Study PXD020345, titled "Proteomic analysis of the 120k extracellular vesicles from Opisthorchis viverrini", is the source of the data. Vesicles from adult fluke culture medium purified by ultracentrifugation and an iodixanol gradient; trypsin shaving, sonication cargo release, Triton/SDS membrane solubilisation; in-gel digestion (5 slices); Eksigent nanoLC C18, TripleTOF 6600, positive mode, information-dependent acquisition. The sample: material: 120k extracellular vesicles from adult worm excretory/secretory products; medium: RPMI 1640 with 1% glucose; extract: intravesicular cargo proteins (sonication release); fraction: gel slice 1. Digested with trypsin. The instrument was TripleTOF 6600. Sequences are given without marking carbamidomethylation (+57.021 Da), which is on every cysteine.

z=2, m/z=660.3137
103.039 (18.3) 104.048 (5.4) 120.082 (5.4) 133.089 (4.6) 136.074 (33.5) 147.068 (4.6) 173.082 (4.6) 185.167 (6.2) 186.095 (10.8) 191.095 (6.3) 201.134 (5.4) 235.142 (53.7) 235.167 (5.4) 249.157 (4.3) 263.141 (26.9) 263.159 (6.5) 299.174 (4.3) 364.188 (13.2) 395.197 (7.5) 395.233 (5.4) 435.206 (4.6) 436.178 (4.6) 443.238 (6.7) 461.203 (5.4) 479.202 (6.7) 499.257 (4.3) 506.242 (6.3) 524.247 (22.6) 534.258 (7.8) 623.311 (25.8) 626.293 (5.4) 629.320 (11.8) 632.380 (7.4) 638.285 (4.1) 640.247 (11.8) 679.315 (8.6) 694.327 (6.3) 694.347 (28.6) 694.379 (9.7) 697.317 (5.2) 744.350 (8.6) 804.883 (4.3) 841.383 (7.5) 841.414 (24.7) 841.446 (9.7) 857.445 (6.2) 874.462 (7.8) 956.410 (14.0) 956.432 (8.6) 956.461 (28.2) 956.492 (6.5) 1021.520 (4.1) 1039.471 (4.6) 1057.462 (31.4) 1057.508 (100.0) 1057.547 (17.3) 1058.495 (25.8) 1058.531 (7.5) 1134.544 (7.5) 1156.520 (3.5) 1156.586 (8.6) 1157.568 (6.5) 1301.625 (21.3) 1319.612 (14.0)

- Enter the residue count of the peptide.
  11 residues in total.

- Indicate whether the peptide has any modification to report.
  Nope.

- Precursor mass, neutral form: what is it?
  Subtract 1.00728 from the m/z and multiply the result by 2: 1318.613 Da.

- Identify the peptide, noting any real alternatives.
  YVTDFAVEGYR, 99%

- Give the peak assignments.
  395.20 (y3+); 524.25 (y4+); 623.31 (y5+); 694.35 (y6+); 841.41 (y7+); 956.46 (y8+); 1057.51 (y9+); 1156.59 (y10+); 263.14 (b2+); 364.19 (b3+); 479.20 (b4+); 626.29 (b5+); 697.32 (b6+); 506.24 (y4-H2O+); 1039.47 (y9-H2O+); 461.20 (b4-H2O+); 679.32 (b6-H2O+); 235.14 (a2+); 120.08 (immonium F); 136.07 (immonium Y); 1058.50 (y9+ M+1)

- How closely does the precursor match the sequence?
  The error is -4.9 ppm, given a calculated m/z of 660.3170.

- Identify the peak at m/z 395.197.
  The signal at m/z 395.197 corresponds to y3+, namely the last 3 residues (GYR), charge 1+.